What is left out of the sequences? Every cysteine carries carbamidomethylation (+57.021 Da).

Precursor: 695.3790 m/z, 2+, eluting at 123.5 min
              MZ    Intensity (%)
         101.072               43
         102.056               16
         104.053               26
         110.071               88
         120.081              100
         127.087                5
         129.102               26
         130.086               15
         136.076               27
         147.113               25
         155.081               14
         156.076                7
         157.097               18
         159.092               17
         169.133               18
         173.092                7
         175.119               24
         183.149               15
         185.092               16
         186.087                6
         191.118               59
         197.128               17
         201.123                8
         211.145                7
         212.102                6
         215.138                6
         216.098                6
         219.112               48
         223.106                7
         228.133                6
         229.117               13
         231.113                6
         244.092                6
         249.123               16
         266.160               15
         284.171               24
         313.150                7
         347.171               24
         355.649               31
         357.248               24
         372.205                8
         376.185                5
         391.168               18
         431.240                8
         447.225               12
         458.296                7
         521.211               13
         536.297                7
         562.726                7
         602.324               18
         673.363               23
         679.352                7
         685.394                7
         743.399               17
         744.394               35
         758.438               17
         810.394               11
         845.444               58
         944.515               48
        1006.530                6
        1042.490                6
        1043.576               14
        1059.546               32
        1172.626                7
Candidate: AFQVWSNVTPLK (confidence 0.99)
Modifications: none
Chemical formula: C66H100N16O17
Calculated mass: 1388.7452 Da
Cleavages seen: 7 of 11
From protein: Macrophage metalloelastase (MMP12, P39900)
Residues: 137-148
Species: Homo sapiens
Observed mass: 1388.743 Da
Stretches of unproven order: A1-F2, S6-V8, P10-L11
Fragment annotation:
  101.072 Q immonium
  120.081 F immonium
  129.102 y1-H2O
  130.086 y1-NH3
  147.113 y1
  159.092 W immonium
  191.118 a2
  219.112 b2
  347.171 b3
  357.248 y3
  458.296 y4
  758.438 y7
  944.515 y8
  1043.576 y9
Likely also present: AFIDVTAAAENIR/2 at m/z 695.87, with y1 175.119, b4 447.225, y5 602.324, y6 673.363, y7 744.394, y8 845.444, y10 1059.546, y11 1172.626

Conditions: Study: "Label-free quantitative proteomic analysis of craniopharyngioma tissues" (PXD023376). Organism: Homo sapiens. The sample: material: tumor tissue; clinical group: adamantinomatous craniopharyngioma. Proteolysis: trypsin. Spectra were acquired by HCD fragmentation; the instrument was Q Exactive Plus.